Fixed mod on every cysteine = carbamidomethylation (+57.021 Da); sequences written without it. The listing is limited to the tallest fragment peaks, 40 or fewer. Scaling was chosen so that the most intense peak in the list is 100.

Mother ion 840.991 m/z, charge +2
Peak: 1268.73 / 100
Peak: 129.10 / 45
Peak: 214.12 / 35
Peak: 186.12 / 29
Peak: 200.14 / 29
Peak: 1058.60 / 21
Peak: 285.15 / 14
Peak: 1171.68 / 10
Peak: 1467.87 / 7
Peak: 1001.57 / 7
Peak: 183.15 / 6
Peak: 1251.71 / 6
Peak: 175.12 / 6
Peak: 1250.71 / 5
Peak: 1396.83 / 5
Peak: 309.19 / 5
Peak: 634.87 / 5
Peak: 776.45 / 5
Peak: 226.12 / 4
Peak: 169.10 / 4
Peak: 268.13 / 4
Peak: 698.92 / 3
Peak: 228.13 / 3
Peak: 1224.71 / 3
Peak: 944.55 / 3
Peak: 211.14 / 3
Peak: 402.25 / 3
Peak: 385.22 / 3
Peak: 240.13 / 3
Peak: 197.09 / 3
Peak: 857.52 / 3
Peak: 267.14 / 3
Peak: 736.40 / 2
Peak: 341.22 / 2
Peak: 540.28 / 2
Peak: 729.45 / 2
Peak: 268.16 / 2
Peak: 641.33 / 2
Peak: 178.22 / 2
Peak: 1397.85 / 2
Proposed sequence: NVAKPLGGSQTLLNIR [confident, 99%]
Intensity explained: 81% | Bond coverage: 11 of 15
Identified fragments: 175.12 is y1+; 402.25 is y3+; 729.45 is y6+; 857.52 is y7+; 944.55 is y8+; 1001.57 is y9+; 1058.60 is y10+; 1171.68 is y11+; 1268.73 is y12+; 634.87 is y12++; 1396.83 is y13+; 698.92 is y13++; 1467.87 is y14+; 214.12 is b2+; 285.15 is b3+; 385.22 is y3-NH3+; 1250.71 is y12-H2O+; 1251.71 is y12-NH3+; 197.09 is b2-NH3+; 267.14 is b3-H2O+; 268.13 is b3-NH3+; 186.12 is a2+; 183.15 is internal-PL-CO; 200.14 is internal-AK; 211.14 is internal-PL; 228.13 is internal-LN; 268.16 is internal-PLG; 341.22 is internal-LLN; 540.28 is internal-PLGGSQ

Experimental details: The sample: run type: standard. The peptide ions were fragmented by HCD. Source: synthetic peptides.